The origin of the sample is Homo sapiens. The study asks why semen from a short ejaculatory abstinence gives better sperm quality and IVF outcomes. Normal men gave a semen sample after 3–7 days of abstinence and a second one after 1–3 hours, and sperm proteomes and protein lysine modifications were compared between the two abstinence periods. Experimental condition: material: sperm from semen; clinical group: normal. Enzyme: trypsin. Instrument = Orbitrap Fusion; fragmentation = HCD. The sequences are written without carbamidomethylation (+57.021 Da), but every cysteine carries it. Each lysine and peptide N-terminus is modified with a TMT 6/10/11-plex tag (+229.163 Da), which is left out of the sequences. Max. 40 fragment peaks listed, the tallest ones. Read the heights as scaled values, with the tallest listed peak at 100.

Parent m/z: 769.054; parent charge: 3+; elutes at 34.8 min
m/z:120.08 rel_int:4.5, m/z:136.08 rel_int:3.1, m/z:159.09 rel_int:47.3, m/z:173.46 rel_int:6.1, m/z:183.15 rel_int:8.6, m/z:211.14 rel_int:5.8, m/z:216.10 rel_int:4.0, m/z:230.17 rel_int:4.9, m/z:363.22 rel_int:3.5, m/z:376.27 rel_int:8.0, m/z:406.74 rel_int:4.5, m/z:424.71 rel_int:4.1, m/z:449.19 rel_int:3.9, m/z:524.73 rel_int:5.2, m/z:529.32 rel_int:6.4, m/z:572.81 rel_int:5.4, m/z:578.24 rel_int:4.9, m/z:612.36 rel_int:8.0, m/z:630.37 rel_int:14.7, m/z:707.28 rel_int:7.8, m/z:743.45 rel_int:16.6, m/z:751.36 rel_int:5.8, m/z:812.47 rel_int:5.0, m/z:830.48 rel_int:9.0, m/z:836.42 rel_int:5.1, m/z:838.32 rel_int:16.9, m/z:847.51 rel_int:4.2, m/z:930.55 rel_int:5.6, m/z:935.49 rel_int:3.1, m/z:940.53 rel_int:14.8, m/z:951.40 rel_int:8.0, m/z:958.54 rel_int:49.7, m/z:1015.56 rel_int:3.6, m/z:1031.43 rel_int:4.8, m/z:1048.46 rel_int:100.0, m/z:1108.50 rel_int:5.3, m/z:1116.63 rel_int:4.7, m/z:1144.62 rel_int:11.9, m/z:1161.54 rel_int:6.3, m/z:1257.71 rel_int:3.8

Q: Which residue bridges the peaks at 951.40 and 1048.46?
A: The gap amounts to 97.06; the matching residue is proline (P) at residue mass 97.05.

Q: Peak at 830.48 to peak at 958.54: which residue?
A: The spacing of 128.06 matches glutamine (Q), whose residue mass is 128.06.

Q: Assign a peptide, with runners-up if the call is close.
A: GEITLSQWIPLMEENCR
Certainty: firm, 99%

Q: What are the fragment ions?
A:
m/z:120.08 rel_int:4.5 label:?, m/z:136.08 rel_int:3.1 label:?, m/z:159.09 rel_int:47.3 label:immonium W, m/z:173.46 rel_int:6.1 label:?, m/z:183.15 rel_int:8.6 label:IP-CO internal, m/z:211.14 rel_int:5.8 label:IP internal, m/z:216.10 rel_int:4.0 label:SQ internal, m/z:230.17 rel_int:4.9 label:whole tag, m/z:363.22 rel_int:3.5 label:?, m/z:376.27 rel_int:8.0 label:?, m/z:406.74 rel_int:4.5 label:?, m/z:424.71 rel_int:4.1 label:?, m/z:449.19 rel_int:3.9 label:y3, m/z:524.73 rel_int:5.2 label:y8²⁺, m/z:529.32 rel_int:6.4 label:b3, m/z:572.81 rel_int:5.4 label:?, m/z:578.24 rel_int:4.9 label:y4, m/z:612.36 rel_int:8.0 label:b4-H2O, m/z:630.37 rel_int:14.7 label:b4, m/z:707.28 rel_int:7.8 label:y5, m/z:743.45 rel_int:16.6 label:b5, m/z:751.36 rel_int:5.8 label:?, m/z:812.47 rel_int:5.0 label:b6-H2O, m/z:830.48 rel_int:9.0 label:b6, m/z:836.42 rel_int:5.1 label:?, m/z:838.32 rel_int:16.9 label:y6, m/z:847.51 rel_int:4.2 label:?, m/z:930.55 rel_int:5.6 label:a7, m/z:935.49 rel_int:3.1 label:?, m/z:940.53 rel_int:14.8 label:b7-H2O, m/z:951.40 rel_int:8.0 label:y7, m/z:958.54 rel_int:49.7 label:b7, m/z:1015.56 rel_int:3.6 label:?, m/z:1031.43 rel_int:4.8 label:y8-NH3, m/z:1048.46 rel_int:100.0 label:y8, m/z:1108.50 rel_int:5.3 label:?, m/z:1116.63 rel_int:4.7 label:a8, m/z:1144.62 rel_int:11.9 label:b8, m/z:1161.54 rel_int:6.3 label:y9, m/z:1257.71 rel_int:3.8 label:b9

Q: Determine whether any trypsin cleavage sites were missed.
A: None.

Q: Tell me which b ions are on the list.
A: b3, b4, b5, b6, b7, b8 and b9.